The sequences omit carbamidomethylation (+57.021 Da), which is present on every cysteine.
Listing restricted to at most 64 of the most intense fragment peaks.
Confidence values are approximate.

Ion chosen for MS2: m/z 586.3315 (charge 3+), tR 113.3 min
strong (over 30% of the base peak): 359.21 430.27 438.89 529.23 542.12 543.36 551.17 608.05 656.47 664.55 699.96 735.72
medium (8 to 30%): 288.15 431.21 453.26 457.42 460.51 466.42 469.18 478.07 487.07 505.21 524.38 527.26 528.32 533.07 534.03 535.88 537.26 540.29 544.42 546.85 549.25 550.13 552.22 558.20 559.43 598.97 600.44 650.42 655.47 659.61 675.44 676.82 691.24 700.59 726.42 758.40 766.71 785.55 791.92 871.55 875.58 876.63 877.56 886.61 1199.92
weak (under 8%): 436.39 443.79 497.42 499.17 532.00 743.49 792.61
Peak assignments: [(288.15, "y2 +LR"), (359.21, "y3 +A"), (430.27, "y4 +A"), (543.36, "y5 +L"), (656.47, "y6 +L"), (785.55, "y7 +E"), (886.61, "y8 +T"), (443.79, "y8²⁺"), (550.13, "y10²⁺ +VI"), (758.40, "b7"), (871.55, "b8 +I"), (436.39, "b8²⁺"), (487.07, "b9²⁺ +T"), (551.17, "b10²⁺ +E"), (608.05, "b11²⁺ +L"), (664.55, "b12²⁺ +L"), (699.96, "b13²⁺ +A"), (735.72, "b14²⁺ +A"), (791.92, "b15²⁺ +L"), (598.97, "b11-H2O²⁺"), (655.47, "b12-H2O²⁺"), (726.42, "b14-H2O²⁺"), (431.21, "y4+i"), (544.42, "y5+i")]
Candidate: KQEN[Deamidated]SAVITELLAALR (prob. 55%); or KQ[Deamidated]ENSAVITELLAALR (prob. 40%)
The peaks do not settle the modification site.
Source protein: TNF receptor superfamily member 6b (TNFRSF6B, A0A8V1A134)
Observed mass: 1755.973 Da

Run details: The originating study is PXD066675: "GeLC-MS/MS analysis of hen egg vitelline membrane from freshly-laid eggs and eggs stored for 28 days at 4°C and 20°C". Organism(s): Gallus gallus. Freeze-dried vitelline membranes solubilised in SDS/β-mercaptoethanol, pooled, short SDS-PAGE concentration, in-gel trypsin digestion, C18 desalting; nanoLC (50 cm C18, 120 min gradient) on LTQ Orbitrap Velos Pro; XIC label-free quantification. Sample conditions: strain: Lohmann Tradition laying hens; material: egg vitelline membrane; time: 28 days storage; treatment: storage at 20 °C. Proteins were cut into peptides with trypsin. The mass spectrometer was LTQ Orbitrap Velos. MS2 resolution: low (0.5 m/z tolerance).